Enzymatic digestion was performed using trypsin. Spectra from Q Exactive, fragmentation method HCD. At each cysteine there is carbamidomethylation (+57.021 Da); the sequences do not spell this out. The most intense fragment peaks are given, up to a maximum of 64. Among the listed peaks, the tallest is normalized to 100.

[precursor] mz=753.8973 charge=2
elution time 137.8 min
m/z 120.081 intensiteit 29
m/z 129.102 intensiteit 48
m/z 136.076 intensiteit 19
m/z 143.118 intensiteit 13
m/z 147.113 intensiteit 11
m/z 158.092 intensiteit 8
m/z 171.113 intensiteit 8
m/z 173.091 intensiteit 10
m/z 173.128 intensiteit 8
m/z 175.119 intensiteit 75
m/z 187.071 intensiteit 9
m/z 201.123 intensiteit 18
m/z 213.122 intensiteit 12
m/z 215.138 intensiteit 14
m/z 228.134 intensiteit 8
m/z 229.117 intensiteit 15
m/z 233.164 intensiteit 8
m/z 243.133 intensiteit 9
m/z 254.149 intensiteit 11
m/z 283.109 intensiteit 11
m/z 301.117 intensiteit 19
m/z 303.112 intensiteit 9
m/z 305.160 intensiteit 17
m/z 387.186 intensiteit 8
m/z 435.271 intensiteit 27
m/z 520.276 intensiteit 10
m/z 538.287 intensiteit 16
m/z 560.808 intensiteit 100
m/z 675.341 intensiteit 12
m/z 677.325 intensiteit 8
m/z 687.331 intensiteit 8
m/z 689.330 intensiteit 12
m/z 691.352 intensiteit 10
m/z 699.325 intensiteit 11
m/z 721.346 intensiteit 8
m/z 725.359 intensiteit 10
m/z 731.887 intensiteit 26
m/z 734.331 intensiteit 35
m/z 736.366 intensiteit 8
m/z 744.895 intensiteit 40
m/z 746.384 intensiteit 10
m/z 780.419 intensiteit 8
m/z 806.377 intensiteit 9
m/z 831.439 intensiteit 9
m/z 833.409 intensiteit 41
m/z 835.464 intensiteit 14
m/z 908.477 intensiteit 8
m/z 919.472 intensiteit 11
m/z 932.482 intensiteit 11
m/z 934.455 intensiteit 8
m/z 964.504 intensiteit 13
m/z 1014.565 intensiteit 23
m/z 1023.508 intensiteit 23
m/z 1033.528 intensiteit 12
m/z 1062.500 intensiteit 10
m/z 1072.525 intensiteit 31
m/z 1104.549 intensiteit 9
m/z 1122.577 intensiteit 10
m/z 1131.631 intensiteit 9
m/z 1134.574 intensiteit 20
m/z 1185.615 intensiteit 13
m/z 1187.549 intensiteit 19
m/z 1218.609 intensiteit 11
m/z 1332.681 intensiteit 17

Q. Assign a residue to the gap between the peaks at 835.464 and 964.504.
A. The spacing comes out at 129.040. That corresponds to glutamate (E), residue mass 129.043.

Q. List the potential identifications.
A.
1. ATVDRETGLELFR 99%

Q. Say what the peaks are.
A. 560.808 y9²⁺, 175.119 y1, 744.895 prec-H2O²⁺, 1072.525 b10, 120.081 imm F, 435.271 y3, 1332.681 b12, 305.160 y2-NH3, 835.464 y7, 1185.615 b11, 964.504 y8, 1218.609 y10-NH3, 254.149 b3-H2O, 173.091 b2, 387.186 b4, 158.092 y1-NH3